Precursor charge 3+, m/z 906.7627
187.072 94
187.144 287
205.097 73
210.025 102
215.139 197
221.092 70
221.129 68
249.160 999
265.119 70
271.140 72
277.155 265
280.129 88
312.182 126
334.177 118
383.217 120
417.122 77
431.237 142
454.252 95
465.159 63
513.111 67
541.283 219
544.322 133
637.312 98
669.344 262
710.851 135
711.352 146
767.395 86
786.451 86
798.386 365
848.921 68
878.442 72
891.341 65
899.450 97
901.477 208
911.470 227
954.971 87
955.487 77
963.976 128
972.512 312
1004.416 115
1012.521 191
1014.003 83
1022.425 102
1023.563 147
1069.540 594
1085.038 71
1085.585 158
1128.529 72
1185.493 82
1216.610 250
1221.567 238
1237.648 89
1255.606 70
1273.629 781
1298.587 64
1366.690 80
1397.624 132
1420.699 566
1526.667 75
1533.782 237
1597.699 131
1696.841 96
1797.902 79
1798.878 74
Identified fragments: internal GE at 187.072, internal TL-CO at 187.144, internal FG at 205.097, internal TL at 215.139, internal YG at 221.092, a2 at 249.160, internal TY at 265.119, b2 at 277.155, y2 at 312.182, b3 at 334.177, y3 at 383.217, internal GEDD at 417.122, y4 at 454.252, internal YGED at 465.159, y5 at 541.283, y12²⁺ at 637.312, y6 at 669.344, y13²⁺ at 710.851, y13²⁺ 13C at 711.352, y14²⁺ at 767.395, y7 at 798.386, y15²⁺ at 848.921, y16²⁺ at 899.450, y8 at 911.470, y17-H2O²⁺ at 954.971, y17²⁺ at 963.976, b9-H2O at 1004.416, y9 at 1012.521, b9 at 1022.425, y10 at 1069.540, y20²⁺ at 1128.529, b10 at 1185.493, y11 at 1216.610, y22²⁺ at 1221.567, y12-H2O at 1255.606, y12 at 1273.629, b11 at 1298.587, y13 at 1420.699, y14 at 1533.782, y15 at 1696.841, y16 at 1797.902
Best candidate: LYGEDDVETYLFGFGTLEQSAAHR
Confidence: 0.99
Modified residues: none
Chemical formula: C122H176N30O41
Calculated monoisotopic mass: 2717.2609 Da
Mass error: +2.0 ppm
Bond coverage: 19 of 23
Protein: Thioredoxin reductase (Esi_0051_0039, D7G3G5)
Protein positions: 398-421
Order taken from the database: L1-Y2, D5-V7, H23-R24

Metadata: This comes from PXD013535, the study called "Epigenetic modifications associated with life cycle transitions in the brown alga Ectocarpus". The biological material was derived from Ectocarpus siliculosus. Histones acid-extracted from isolated nuclei, TCA-precipitated, separated on 14% SDS-PAGE; bands excised and digested with trypsin/LysC (or chymotrypsin, ArgC, elastase); nanoLC-MS/MS on Q Exactive HF-X or TripleTOF 6600, Mascot search. Conditions of this sample: strain: Ec32; material: histones from isolated nuclei; extract: acid-extracted histones, SDS-PAGE gel band, protease digest. Proteins were proteolysed with trypsin. Instrument = Q Exactive HF-X; fragmentation = HCD.